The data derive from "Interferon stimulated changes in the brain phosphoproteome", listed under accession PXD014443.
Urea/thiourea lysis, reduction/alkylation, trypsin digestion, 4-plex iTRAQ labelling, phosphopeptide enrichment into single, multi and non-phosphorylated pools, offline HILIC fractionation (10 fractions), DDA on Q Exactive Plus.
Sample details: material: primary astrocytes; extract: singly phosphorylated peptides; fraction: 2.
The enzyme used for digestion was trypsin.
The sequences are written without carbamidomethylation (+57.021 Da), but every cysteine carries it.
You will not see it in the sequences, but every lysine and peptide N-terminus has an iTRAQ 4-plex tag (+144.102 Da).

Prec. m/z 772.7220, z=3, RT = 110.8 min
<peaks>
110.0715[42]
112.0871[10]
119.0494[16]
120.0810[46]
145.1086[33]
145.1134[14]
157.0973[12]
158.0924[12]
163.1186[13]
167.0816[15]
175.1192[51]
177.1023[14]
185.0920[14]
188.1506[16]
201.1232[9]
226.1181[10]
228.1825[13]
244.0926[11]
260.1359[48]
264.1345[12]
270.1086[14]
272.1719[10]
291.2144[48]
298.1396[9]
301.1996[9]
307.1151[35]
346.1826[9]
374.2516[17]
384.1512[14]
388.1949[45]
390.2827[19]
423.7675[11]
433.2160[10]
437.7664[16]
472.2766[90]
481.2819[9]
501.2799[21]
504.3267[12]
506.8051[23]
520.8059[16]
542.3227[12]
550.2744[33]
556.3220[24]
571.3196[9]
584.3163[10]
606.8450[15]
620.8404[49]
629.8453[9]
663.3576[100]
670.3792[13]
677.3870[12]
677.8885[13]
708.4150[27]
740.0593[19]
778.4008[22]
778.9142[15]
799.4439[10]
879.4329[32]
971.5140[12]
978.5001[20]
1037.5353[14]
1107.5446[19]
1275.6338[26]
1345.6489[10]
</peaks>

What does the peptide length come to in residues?
The peptide has 18 residues.

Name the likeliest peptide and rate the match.
1) DQITKS(ph)PAEVTDIGFGNR (almost certain)

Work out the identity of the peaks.
mz,ion
112.0871,R-NH3 immonium
120.0810,F immonium
145.1086,cleaved tag
158.0924,y1-NH3
175.1192,y1
201.1232,internal VT
260.1359,b1
298.1396,internal PAE
346.1826,y3
374.2516,internal TK
388.1949,b2
437.7664,b5²⁺
472.2766,b6-H3PO4²⁺
501.2799,b3
520.8059,b7-H3PO4²⁺
550.2744,y5
556.3220,b8-H3PO4²⁺
584.3163,b4-H2O
620.8404,b9-H3PO4²⁺
663.3576,y6
670.3792,b10-H3PO4²⁺
740.0593,precursor-H3PO4³⁺
879.4329,y8
978.5001,y9
1107.5446,y10
1275.6338,y12

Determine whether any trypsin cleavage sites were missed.
The chain stayed uncut after K5, which makes 1.

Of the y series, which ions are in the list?
y1, y3, y5, y6, y8, y9, y10 and y12.